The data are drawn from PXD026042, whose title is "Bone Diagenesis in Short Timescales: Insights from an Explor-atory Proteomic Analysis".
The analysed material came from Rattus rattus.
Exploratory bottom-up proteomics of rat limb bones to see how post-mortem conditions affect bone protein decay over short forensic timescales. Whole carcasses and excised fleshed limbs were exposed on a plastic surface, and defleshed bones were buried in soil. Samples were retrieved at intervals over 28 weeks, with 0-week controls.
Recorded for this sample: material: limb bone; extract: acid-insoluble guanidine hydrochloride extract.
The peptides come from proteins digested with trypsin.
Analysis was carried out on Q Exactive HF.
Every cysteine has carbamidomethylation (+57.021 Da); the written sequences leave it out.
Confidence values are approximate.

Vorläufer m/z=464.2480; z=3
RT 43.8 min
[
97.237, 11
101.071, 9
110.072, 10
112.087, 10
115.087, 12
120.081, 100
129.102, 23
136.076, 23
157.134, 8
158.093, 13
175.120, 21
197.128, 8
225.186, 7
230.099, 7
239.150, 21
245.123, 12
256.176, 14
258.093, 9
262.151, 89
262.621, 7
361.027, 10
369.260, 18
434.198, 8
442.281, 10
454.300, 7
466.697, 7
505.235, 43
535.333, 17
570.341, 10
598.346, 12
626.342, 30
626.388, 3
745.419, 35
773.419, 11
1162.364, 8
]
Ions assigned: 112.087 [Imm-R-17], 158.093 [y1-17], 175.120 [y1], 239.150 [b2-17], 245.123 [y2-17], 256.176 [b2], 262.151 [y2], 369.260 [b3], 434.198 [y4], 505.235 [y5], 598.346 [a5], 626.342 [b5]
Possible sequences:
1) VRIPCFLAGDSR - 0.99
PTMs: only the fixed ones
Chemical formula: C60H99N19O17S
Theoretical neutral mass: 1389.7187 Da
Matched intensity: 45%
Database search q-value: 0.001
Protein match: Eosinophil peroxidase (Epx, D3ZSY4)
Termini: one end was not made by the enzyme